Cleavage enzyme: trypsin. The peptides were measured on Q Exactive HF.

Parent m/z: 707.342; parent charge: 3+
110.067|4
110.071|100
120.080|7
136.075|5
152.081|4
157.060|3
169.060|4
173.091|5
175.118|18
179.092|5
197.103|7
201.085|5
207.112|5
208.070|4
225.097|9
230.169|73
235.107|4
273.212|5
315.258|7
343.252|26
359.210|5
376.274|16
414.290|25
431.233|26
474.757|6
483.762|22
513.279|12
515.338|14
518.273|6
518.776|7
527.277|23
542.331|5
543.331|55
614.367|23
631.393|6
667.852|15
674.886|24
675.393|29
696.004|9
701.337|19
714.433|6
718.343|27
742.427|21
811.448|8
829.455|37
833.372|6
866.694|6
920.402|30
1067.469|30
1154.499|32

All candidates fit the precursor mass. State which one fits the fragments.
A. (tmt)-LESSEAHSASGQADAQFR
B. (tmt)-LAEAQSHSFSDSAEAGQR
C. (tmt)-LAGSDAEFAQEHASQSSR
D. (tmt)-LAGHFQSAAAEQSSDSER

B
In terms of matched b and y ions, the counts are 2 for A, 15 for B, 3 for C and 3 for D.

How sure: 0.99
Ions assigned: 175.118 = y(1), 431.233 = y(4), 718.343 = y(7), 833.372 = y(8), 920.402 = y(9), 1067.469 = y(10), 1154.499 = y(11), 343.252 = b(1), 414.290 = b(2), 543.331 = b(3), 614.367 = b(4), 742.427 = b(5), 829.455 = b(6), 483.762 = b(7)^2, 527.277 = b(8)^2, 811.448 = b(6)-18, 474.757 = b(7)-18^2, 518.273 = b(8)-18^2, 315.258 = a(1), 515.338 = a(3), 714.433 = a(5), 701.337 = precursor-18^3, 173.091 = internal AE-28, 197.103 = internal SH-28, 201.085 = internal AE, 207.112 = internal SF-28, 225.097 = internal SH, 235.107 = internal SF, 110.071 = immonium H, 120.080 = immonium F, 230.169 = whole tag